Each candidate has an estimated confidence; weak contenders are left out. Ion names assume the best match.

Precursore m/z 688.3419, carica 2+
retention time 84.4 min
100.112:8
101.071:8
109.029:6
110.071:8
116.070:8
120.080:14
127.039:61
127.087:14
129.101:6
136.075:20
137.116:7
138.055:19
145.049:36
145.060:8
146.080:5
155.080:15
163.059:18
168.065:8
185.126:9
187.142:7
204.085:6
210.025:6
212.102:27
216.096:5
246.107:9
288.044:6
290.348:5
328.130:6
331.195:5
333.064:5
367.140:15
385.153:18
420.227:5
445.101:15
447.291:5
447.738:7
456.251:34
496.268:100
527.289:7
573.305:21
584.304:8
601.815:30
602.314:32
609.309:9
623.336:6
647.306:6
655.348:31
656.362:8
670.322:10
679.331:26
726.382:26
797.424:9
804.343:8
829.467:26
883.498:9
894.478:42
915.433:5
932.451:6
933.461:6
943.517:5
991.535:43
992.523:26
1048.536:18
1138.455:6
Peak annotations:
ion	m/z
y4	456.251
y5 +A	527.289
y7 +GA	655.348
y8 +A	726.382
y9 +A	797.424
y10 +P	894.478
y10++	447.738
y11 +P	991.535
y11++	496.268
y12 +G	1048.536
y13++ +P	573.305
y14++ +G	601.815
b3 +[Acetyl]-MGP	328.130
b4 +G	385.153
b4-H2O	367.140
parent-H2O++	679.331
int GP-CO	127.087
int GP	155.080
int GPG	212.102
y14++ M+1	602.314
Match: [Acetyl]-MGPGPPAAGAAPSPR [0.99]
Elemental formula: C59H94N18O18S
Precursor error: -1.6 ppm
Share of listed intensity explained: 52%
Neutral mass: 1374.669 Da
Order taken from the database: G9-A10, P12-R15

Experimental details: The sample was sourced from Homo sapiens. Digestion protease: trypsin. The fragments were produced by HCD.